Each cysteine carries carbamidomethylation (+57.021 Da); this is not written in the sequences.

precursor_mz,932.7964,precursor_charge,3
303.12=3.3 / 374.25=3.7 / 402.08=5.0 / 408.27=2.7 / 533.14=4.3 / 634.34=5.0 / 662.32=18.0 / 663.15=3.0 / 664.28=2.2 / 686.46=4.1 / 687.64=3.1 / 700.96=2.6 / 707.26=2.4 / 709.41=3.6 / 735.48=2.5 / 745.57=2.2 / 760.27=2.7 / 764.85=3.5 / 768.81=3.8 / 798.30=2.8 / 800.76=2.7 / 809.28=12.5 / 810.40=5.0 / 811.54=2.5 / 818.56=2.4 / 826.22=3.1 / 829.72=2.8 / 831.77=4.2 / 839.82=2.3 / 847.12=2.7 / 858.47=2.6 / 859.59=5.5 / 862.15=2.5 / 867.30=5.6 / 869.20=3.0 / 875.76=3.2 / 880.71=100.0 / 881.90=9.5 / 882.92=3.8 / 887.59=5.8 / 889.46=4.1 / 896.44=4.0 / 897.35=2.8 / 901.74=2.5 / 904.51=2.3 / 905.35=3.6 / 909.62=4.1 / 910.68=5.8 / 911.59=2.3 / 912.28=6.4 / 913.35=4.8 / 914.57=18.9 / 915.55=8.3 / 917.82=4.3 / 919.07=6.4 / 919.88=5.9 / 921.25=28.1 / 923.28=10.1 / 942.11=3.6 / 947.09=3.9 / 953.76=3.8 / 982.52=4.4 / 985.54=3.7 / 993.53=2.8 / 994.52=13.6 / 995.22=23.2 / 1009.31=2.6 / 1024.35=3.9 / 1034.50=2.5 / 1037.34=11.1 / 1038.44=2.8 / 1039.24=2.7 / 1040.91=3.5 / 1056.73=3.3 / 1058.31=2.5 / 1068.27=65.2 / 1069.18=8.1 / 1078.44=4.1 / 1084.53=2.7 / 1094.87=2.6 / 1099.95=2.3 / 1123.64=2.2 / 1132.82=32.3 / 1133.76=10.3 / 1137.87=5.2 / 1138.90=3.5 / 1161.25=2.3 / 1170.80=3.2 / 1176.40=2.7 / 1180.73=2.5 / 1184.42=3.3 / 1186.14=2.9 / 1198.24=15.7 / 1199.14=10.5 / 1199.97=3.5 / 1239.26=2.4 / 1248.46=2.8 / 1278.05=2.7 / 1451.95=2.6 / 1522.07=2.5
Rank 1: (ac)-MEVMEFDIPVQQPAELVWQSHIK
Certainty: 90%
PTMs: acetylation on the N-terminus | Molecular formula: C127H194N30O37S2 | Bonds covered: 7 of 22 | Observed mass: 2795.367 Da | Stretches of unproven order: M1-E2, D7-I8, P9-V17, W18-K23
Fragment assignments: 880.71 y15^2+, 1068.27 y18^2+, 1132.82 y19^2+, 662.32 b5, 1198.24 y20^2+, 994.52 y17^2+, 809.28 b6, 1037.34 b8, 402.08 b3, 810.40 b6 iso1, 533.14 b4, 303.12 b2, 663.15 b5 iso1, 1038.44 b8 iso1, 798.30 y6

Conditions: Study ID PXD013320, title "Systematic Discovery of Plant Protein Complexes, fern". This sample is of Ceratopteris richardii origin. Digest: trypsin. Acquisition was done on Orbitrap Fusion. Fragment tolerance: 0.5 m/z.